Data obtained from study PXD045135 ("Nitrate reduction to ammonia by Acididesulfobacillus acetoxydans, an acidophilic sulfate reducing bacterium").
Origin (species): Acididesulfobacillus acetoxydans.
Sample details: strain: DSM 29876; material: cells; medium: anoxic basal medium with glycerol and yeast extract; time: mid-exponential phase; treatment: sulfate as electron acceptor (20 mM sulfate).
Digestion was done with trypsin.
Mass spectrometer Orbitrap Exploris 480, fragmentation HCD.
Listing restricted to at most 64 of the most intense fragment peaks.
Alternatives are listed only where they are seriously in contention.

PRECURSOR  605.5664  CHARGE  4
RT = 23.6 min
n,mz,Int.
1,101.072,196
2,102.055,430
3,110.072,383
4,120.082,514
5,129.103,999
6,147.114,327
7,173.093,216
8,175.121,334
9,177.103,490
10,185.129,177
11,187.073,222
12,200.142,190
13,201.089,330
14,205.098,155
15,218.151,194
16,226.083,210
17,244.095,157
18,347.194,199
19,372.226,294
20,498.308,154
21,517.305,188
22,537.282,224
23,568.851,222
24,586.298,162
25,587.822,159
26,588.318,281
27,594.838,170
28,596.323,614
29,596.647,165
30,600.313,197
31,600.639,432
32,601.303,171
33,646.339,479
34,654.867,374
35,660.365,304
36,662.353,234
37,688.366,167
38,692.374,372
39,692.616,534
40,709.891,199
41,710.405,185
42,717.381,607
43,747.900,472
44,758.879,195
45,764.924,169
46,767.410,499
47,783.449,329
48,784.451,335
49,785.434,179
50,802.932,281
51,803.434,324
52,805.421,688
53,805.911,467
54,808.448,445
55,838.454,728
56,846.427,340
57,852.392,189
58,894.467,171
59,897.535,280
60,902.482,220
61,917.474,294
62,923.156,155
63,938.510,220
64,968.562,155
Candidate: ENISTAQAADVMLDRKIETTGR (confidence 0.90)
Elemental formula: C99H171N31O37S
Calculated mass: 2418.2173 Da
Share of listed intensity explained: 22%
Bonds covered: 10 of 21
Source protein: Glutamate/leucine/phenylalanine/valine dehydrogenase signature (DEACI_0616, A0A8S0X3C6)
Neutral mass: 2418.236 Da
Order not fixed by the main ion series: E1-N2, S4-A6, L13-G21
Matched peaks: 101.072 [imm Q]; 102.055 [a1]; 175.121 [y1]; 226.083 [b2-18]; 244.095 [b2]; 594.838 [y10^2]; 601.303 [precursor-17^4]; 660.365 [y11^2]; 688.366 [y19^3]; 709.891 [y12^2]; 767.410 [y13^2]; 802.932 [y14^2]; 803.434 [y14^2 iso1]; 838.454 [y15^2]; 902.482 [y16^2]
Probable second peptide in the scan: ADVLKAQGLAEAEAVEAK [z=3] - 147.114 [y1]; 187.073 [b2]; 218.151 [y2]; 347.194 [y3]; 517.305 [y5]; 717.381 [y7]; 846.427 [y8]